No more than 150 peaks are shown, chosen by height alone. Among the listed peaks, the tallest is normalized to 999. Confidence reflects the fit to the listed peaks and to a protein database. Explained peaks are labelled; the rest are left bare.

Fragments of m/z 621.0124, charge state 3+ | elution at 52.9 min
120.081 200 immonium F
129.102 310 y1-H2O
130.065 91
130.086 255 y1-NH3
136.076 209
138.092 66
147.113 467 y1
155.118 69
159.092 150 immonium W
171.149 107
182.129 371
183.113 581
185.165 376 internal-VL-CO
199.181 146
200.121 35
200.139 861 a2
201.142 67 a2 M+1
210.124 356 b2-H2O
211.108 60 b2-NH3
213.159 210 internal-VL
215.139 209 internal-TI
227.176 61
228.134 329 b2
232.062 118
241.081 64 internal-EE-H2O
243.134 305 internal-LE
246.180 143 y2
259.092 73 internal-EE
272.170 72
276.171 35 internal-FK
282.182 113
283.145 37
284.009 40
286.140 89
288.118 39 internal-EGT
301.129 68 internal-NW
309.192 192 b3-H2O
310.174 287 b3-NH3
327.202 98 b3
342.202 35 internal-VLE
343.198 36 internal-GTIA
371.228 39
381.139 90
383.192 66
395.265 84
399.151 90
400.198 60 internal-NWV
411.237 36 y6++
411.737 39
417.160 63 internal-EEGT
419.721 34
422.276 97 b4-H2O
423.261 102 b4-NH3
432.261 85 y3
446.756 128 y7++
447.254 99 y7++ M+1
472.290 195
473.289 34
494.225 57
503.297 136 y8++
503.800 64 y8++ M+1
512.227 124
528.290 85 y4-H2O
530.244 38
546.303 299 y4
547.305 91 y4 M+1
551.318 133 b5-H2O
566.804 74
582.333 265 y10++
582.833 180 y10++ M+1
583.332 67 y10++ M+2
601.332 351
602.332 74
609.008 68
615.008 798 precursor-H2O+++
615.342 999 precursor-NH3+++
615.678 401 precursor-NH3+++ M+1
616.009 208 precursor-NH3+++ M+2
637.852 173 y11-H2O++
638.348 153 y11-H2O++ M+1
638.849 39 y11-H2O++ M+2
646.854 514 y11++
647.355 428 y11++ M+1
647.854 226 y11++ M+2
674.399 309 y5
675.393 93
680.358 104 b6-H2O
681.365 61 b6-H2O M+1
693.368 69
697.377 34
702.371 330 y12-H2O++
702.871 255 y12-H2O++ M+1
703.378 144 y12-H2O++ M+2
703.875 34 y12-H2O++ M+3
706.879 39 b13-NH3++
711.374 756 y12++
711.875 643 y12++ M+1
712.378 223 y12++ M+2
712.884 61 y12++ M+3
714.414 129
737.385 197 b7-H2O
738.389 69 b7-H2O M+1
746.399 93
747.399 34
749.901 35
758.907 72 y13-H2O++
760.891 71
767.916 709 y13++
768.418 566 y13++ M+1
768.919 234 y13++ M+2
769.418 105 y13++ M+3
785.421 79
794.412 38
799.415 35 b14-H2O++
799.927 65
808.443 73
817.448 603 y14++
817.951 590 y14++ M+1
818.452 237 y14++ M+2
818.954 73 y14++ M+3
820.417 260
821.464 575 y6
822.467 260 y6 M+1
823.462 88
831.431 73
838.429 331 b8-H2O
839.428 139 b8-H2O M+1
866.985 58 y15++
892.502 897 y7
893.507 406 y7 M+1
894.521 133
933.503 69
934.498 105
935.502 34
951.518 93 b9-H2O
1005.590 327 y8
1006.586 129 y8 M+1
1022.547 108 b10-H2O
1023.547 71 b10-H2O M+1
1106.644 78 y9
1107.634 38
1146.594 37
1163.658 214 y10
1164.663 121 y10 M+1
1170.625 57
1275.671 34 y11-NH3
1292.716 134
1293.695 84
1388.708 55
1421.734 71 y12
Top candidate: QVVLEEGTIAFKNWVK
Chance of being right: 99%
Modifications: none
Elemental formula: C87H137N21O24
Theoretical neutral mass: 1860.0145 Da
Intensity explained: 79%
Backbone bonds with an ion: 15 of 15
Protein: Platelet glycoprotein 4 (CD36, P16671)
Species: Homo sapiens
Observed mass: 1860.015 Da

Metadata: The sample comes from Homo sapiens. The proteins were cleaved with trypsin. The fragments were produced by HCD.